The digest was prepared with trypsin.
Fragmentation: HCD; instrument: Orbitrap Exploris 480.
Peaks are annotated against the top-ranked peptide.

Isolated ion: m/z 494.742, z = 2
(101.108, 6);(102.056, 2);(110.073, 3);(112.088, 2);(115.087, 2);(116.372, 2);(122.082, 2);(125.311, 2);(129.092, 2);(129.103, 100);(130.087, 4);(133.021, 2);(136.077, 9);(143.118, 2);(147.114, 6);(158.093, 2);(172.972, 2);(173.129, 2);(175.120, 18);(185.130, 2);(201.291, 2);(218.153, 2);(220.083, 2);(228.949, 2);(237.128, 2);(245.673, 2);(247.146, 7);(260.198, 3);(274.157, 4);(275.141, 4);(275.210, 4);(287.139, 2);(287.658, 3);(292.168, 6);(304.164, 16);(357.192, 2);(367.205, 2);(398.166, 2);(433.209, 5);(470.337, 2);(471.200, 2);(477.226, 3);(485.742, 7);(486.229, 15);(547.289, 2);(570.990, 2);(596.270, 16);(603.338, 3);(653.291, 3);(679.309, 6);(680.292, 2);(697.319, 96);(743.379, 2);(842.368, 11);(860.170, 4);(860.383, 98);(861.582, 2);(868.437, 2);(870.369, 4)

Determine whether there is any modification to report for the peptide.
The answer is no.

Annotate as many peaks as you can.
y1+ +R 175.120, y2+ +E 304.164, y3+ +E 433.209, y4+ +Y 596.270, y5+ +T 697.319, y6+ +Y 860.383, b2+ +KY 292.168, y1-NH3+ 158.093, y2-NH3+ 287.139, y5-H2O+ 679.309, y5-NH3+ 680.292, y6-H2O+ 842.368, b2-H2O+ 274.157, b2-NH3+ 275.141, a1+ 101.108, precursor-H2O++ 485.742, precursor-NH3++ 486.229, imm. E 102.056, imm. R-NH3 112.088, imm. Y 136.077

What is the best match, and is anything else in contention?
KYTYEER 0.99

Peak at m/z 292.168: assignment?
The peak at m/z 292.168 is assigned to b2+, which represents the first 2 residues (KY), charge 1+.

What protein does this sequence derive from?
Fructose-like permease IIC component 2 (DEACI_0754, A0A8S0WLP1), residues 238 to 244.